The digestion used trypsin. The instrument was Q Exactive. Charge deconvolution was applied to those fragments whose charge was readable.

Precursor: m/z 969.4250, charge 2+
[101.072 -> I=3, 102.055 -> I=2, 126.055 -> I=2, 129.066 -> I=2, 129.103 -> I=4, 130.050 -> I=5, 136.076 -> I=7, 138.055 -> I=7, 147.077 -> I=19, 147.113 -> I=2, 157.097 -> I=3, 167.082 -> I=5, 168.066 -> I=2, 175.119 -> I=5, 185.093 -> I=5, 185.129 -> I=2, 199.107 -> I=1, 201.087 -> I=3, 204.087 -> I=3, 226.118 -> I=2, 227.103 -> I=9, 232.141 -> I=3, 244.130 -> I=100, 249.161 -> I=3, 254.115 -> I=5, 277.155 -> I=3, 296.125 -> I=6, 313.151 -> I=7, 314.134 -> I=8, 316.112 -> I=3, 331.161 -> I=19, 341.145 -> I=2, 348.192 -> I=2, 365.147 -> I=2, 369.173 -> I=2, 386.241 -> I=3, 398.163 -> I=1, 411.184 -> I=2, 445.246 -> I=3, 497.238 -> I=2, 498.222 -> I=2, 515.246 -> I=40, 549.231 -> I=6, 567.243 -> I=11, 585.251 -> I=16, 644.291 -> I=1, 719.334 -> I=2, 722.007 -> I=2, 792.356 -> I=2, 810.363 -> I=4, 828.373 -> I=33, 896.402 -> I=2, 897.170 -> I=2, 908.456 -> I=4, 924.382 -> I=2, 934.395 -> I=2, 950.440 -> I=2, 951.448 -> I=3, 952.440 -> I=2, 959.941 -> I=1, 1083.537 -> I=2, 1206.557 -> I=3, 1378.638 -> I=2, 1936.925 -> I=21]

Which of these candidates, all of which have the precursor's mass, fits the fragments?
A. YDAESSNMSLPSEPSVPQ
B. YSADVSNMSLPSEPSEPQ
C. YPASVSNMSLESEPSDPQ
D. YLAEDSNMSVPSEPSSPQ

D; YLAEDSNMSVPSEPSSPQ. Number of matched b and y ions: 2 for A, 2 for B, 3 for C and 9 for D.

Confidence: 0.99
Peaks accounted for:
101.072,immonium Q
102.055,immonium E
129.066,y1-H2O
130.050,y1-NH3
136.076,immonium Y
147.077,y1
157.097,int PS-CO
167.082,int PS-H2O
185.093,int PS
185.129,int LA
201.087,int AE
226.118,y2-H2O
227.103,y2-NH3
244.130,y2
249.161,a2
277.155,b2
313.151,y3-H2O
314.134,y3-NH3
316.112,int AED
331.161,y3
348.192,b3
497.238,y5-H2O
498.222,y5-NH3
515.246,y5
585.251,int PSEPSS
644.291,y6
810.363,y8-H2O
828.373,y8
924.382,b8